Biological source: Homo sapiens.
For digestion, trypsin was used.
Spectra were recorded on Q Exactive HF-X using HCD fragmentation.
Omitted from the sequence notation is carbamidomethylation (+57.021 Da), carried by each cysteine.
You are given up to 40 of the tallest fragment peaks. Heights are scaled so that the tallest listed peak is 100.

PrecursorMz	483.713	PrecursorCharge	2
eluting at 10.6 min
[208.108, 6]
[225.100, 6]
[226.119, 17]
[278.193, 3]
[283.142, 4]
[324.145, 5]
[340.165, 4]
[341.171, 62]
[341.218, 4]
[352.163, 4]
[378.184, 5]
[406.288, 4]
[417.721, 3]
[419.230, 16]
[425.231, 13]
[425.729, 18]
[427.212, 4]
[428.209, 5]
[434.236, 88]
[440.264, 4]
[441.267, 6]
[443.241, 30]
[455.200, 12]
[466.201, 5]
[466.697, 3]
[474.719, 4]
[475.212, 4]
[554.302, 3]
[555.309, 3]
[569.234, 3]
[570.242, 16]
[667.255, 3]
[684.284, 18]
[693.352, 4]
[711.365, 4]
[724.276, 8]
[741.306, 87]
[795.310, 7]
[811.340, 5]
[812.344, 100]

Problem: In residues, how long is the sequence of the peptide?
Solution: It has 9 residues.

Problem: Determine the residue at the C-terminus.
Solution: R (arginine).

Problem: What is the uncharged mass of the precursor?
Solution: Mass (neutral) 965.411 Da, computed as (m/z − 1.00728) × 2.

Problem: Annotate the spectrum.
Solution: 812.344 y7, 741.306 y6, 341.171 y2, 684.284 y5, 226.119 b3, 570.242 y4, 455.200 y8 2+, 724.276 y6-NH3, 795.310 y7-NH3, 208.108 b3-H2O, 324.145 y2-NH3, 340.165 PAGN internal, 283.142 b4, 569.234 PAGNND internal, 667.255 y5-NH3

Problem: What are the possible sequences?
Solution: {"GPAGNNDCR(+6.02)": "99%"}